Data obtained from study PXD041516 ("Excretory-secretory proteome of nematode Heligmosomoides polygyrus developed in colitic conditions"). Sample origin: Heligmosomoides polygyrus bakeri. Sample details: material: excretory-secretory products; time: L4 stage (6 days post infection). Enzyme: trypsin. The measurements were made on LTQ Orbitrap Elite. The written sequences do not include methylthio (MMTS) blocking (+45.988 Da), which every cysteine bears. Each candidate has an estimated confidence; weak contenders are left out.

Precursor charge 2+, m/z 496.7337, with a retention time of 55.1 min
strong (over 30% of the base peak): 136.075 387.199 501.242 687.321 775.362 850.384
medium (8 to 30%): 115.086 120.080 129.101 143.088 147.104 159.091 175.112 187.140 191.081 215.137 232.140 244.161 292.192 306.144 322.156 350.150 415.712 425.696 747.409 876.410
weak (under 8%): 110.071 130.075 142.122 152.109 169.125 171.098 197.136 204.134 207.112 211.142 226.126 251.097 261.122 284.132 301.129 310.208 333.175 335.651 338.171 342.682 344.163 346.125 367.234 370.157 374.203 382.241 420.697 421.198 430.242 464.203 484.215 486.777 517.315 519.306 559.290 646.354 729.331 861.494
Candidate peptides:
1. AAYWNPDR 0.95
Molecular formula: C45H61N13O13
Error: +1.7 ppm
Explained intensity: 52%
Bonds covered: 4 of 7
Neutral mass: 991.453 Da
Marked peaks:
| m/z | ion |
|---|---|
| 115.086 | a2 |
| 136.075 | Imm-Y |
| 159.091 | Imm-W |
| 301.129 | WN internal |
| 306.144 | b3 |
| 322.156 | YW-CO internal |
| 335.651 | y5-NH3++ |
| 344.163 | y5++ |
| 350.150 | YW internal |
| 387.199 | y3 |
| 425.696 | y6++ |
| 484.215 | y4-NH3 |
| 501.242 | y4 |
| 687.321 | y5 |
| 850.384 | y6 |